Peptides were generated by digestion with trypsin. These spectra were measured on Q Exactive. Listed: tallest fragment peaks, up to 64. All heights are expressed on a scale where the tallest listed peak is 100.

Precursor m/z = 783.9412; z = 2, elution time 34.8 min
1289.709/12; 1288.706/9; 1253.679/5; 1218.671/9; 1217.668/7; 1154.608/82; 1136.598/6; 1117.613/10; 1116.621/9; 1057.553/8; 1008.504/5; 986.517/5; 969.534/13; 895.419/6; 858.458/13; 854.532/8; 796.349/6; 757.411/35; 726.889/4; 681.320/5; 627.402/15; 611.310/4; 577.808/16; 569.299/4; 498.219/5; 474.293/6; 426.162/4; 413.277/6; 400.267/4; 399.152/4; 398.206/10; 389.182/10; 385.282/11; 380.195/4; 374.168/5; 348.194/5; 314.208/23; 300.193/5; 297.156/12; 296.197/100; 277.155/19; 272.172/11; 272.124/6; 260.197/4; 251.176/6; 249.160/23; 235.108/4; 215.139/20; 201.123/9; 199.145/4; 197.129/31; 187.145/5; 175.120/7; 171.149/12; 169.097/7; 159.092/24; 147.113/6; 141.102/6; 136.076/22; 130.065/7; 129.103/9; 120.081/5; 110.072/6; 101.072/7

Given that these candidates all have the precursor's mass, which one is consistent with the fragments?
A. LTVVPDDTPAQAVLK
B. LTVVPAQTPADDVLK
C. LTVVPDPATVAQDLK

The answer is LTVVPAQTPADDVLK, option B.

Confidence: confident, 99%
Identified fragments: 101.07: imm. Q | 129.10: y1-H2O | 141.10: internal PA-CO | 147.11: y1 | 169.10: internal PA | 171.15: internal VV-CO | 187.15: a2 | 197.13: b2-H2O | 199.15: internal VV | 201.12: internal TV | 215.14: b2 | 260.20: y2 | 296.20: b3-H2O | 297.16: internal PAQ | 300.19: internal TVV | 314.21: b3 | 385.28: a4 | 398.21: internal PAQT | 399.15: internal PADD | 413.28: b4 | 474.29: y4 | 498.22: internal PADDV | 569.30: y11-NH3++ | 577.81: y11++ | 757.41: y7 | 858.46: y8 | 986.52: y9 | 1057.55: y10 | 1136.60: y11-H2O | 1154.61: y11 | 1253.68: y12